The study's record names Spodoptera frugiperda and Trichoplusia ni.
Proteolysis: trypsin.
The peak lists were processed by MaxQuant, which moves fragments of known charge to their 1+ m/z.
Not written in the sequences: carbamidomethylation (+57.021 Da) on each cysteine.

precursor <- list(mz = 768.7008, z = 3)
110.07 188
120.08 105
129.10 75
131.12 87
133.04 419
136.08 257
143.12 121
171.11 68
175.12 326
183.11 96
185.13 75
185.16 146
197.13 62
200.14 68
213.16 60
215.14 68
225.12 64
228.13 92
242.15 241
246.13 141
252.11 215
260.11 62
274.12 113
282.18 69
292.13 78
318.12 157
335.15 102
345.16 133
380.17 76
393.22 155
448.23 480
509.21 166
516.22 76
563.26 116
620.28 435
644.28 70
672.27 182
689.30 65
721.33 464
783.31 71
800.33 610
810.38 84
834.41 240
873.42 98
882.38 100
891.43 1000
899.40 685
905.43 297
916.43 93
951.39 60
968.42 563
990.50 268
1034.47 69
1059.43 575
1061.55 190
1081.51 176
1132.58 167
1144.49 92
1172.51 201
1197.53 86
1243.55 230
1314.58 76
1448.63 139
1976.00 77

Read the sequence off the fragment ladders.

Precursor (3+) at m/z 768.7008: neutral mass 2303.081 Da.

y series, C-terminal end first, starting from the mass of water plus a proton (19.018):
y1 175.12: +156.10 = R
y2 335.15: +160.03 = C(+57.02)
y3 448.23: +113.08 = L/I
y4 563.26: +115.03 = D
y5 620.28: +57.02 = G
y6 721.33: +101.05 = T
y7 834.41: +113.08 = L/I
y8 891.43: +57.02 = G
y9 990.50: +99.07 = V
y11 1132.58: +142.08 = tentatively A + A
MH+ minus the last y ion: 1171.51 = a gap, left open

The b ions, taken from the N-terminus, build up from a proton (1.007):
b2 252.11: +251.10 = a gap consistent with H + N
b3 380.17: +128.06 = Q
b4 509.21: +129.04 = E
b5 672.27: +163.06 = Y
b6 800.33: +128.06 = Q
b7 899.40: +99.07 = V
b8 1059.43: +160.03 = C(+57.02)
b9 1172.51: +113.08 = L/I
b10 1243.55: +71.04 = A
b11 1314.58: +71.03 = A

Partial sequence: (251.10 Da)QEYQVCLAAVGLTGDLCR. L is written for L/I.

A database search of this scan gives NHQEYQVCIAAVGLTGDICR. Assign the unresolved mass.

- NH: calculated 251.102, observed 251.10
Whole peptide: calculated 2303.079 Da, measured 2303.081.

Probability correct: 0.99
Labelled peaks: y1 175.12, y2 335.15, y3 448.23, y4 563.26, y5 620.28, y6 721.33, y7 834.41, y8 891.43, y9 990.50, y11 1132.58, b2 252.11, b3 380.17, b4 509.21, b5 672.27, b6 800.33, b7 899.40, b8 1059.43, b9 1172.51, b10 1243.55, b11 1314.58, y2-NH3 318.12, y8-H2O 873.42, b6-NH3 783.31, b7-NH3 882.38, a5 644.28, internal-AV-CO 143.12, internal-AV 171.11, internal-IA 185.13, internal-LT-H2O 197.13, internal-QV-CO 200.14, internal-LT 215.14, internal-QV 228.13, internal-AAV 242.15, internal-VC 260.11, internal-YQ 292.13, internal-CIA 345.16, H immonium 110.07, C(cam) immonium 133.04, Y immonium 136.08